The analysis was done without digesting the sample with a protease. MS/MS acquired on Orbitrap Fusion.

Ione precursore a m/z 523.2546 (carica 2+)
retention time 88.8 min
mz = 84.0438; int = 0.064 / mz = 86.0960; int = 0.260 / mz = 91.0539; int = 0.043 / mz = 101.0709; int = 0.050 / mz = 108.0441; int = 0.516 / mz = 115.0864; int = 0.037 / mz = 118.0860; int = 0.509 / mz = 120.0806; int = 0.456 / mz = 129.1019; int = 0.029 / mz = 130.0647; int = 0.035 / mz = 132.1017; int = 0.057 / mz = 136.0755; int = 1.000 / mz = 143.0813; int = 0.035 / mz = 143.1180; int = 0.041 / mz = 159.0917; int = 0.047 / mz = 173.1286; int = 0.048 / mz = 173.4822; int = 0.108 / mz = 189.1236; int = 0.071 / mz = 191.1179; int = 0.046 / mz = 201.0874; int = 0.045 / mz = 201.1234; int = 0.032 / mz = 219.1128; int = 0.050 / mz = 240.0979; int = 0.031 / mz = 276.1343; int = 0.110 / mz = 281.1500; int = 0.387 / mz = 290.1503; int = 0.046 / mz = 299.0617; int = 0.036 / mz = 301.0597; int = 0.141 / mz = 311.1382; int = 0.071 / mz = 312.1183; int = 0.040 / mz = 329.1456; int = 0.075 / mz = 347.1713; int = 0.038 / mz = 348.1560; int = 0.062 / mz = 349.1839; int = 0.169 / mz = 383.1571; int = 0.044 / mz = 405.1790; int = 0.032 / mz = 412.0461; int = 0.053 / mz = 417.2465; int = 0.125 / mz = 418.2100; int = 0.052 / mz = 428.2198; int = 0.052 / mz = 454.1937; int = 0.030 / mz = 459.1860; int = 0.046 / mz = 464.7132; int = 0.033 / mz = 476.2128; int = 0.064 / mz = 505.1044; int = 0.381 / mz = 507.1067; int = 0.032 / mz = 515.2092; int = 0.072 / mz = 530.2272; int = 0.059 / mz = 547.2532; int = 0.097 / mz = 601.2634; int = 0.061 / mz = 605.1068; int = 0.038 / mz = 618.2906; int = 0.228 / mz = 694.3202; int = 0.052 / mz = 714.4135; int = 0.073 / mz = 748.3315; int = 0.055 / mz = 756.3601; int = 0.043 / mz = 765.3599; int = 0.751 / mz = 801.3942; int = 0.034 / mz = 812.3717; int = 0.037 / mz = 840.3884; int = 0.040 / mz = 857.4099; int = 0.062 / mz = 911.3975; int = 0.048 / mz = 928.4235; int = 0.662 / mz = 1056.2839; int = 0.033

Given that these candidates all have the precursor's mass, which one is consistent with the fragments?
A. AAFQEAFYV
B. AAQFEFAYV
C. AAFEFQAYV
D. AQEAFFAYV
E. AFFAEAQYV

Candidate A, AAFQEAFYV.

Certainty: near certain, 99%
Fragment matches:
118.0860: y1+ +V
281.1500: y2+ +Y
428.2198: y3+ +F
756.3601: y6+ +QEA
143.0813: b2+ +AA
290.1503: b3+ +F
418.2100: b4+ +Q
547.2532: b5+ +E
618.2906: b6+ +A
765.3599: b7+ +F
928.4235: b8+ +Y
530.2272: b5-NH3+
601.2634: b6-NH3+
748.3315: b7-NH3+
911.3975: b8-NH3+
115.0864: a2+
191.1179: int(AF-CO)
201.0874: int(EA)
219.1128: int(AF)
276.1343: int(FQ)
311.1382: int(FY)
329.1456: int(QEA)
347.1713: int(AFQ)
348.1560: int(EAF)
405.1790: int(FQE)
476.2128: int(AFQE)
84.0438: imm(E-H2O)
101.0709: imm(Q)
120.0806: imm(F)
136.0755: imm(Y)